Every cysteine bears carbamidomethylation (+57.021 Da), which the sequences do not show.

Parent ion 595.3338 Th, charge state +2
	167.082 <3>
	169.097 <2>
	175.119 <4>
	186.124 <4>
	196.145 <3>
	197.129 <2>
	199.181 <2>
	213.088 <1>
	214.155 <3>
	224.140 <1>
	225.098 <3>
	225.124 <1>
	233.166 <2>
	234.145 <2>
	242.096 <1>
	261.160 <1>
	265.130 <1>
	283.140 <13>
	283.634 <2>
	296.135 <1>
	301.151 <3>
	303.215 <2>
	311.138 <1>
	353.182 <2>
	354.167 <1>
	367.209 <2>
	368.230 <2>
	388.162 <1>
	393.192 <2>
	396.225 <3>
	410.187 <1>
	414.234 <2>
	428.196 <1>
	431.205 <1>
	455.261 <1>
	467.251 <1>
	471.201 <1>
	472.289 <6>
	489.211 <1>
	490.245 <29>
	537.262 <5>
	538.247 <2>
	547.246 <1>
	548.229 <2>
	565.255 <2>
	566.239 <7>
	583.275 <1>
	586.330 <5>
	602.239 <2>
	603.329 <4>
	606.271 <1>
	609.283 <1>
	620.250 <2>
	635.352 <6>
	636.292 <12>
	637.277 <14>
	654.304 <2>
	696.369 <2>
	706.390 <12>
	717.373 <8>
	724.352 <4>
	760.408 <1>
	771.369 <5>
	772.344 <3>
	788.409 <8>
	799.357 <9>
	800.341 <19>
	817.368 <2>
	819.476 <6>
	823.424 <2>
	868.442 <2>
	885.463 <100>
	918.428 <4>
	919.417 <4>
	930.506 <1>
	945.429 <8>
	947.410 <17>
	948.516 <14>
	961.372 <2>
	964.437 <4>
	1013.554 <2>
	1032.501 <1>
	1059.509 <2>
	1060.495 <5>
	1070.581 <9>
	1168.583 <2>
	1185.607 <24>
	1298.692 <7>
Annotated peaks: y1 at 175.119; y4 at 472.289; y5 at 635.352; y6 at 706.390; y7 at 819.476; y8 at 948.516; y4-17 at 455.261; y8-18 at 930.506; b2-18 at 224.140; b2-17 at 225.124; b3-18 at 353.182; b3-17 at 354.167; b4-17 at 467.251; a2 at 214.155; parent-18^2 at 586.330
Peptide candidates:
1. QIEIAYPSLR [0.90]
Precursor mass error: +2.3 ppm | Share of listed intensity explained: 14% | Backbone bonds with an ion: 6 of 9 | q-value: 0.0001 | Order not fixed by the main ion series: Q1-I2, P7-L9
Apparently also in the isolation window: SHYTMPDEVEDFVSK [z=3] - b2 at 225.098; y2 at 234.145; b3 at 388.162; b4 at 489.211; b5 at 620.250; y6 at 724.352; y7 at 823.424; b8 at 961.372

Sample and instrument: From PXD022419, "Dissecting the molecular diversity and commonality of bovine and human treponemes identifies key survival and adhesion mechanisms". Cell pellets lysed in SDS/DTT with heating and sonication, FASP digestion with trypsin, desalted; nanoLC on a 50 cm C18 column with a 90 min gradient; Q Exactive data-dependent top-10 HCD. Sample details: organism: Treponema phagedenis; material: cell pellet. Proteolysis was carried out with trypsin. The spectra were recorded on Q Exactive.